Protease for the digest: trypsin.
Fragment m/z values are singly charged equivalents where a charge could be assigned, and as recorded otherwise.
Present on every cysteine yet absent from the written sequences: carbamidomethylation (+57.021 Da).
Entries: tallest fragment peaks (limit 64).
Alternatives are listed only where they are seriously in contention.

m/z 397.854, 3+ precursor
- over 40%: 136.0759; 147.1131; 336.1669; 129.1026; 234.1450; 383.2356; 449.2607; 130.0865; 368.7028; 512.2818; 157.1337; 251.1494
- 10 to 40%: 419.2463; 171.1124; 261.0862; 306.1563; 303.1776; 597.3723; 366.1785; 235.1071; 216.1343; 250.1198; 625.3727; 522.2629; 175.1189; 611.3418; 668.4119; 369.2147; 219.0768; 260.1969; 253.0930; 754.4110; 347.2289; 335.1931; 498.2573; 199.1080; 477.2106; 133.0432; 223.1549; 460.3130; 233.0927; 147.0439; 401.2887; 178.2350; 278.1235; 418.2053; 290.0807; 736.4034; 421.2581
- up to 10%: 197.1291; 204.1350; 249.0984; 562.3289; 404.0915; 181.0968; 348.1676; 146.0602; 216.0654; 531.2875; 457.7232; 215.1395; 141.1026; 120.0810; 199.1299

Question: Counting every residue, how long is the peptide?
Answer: 9 residues.

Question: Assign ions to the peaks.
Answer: 147.1131 -> y1 | 260.1969 -> y2 | 199.1299 -> y3++ | 512.2818 -> y4 | 625.3727 -> y5 | 754.4110 -> y6 | 457.7232 -> y7++ | 129.1026 -> y1-H2O | 130.0865 -> y1-NH3 | 736.4034 -> y6-H2O | 368.7028 -> y6-H2O++ | 261.0862 -> b2-NH3 | 250.1198 -> a2 | 366.1785 -> internal IDH | 133.0432 -> imm C(cam) | 136.0759 -> imm Y

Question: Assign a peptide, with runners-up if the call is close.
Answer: {"NYCEIDHIK": "99%"}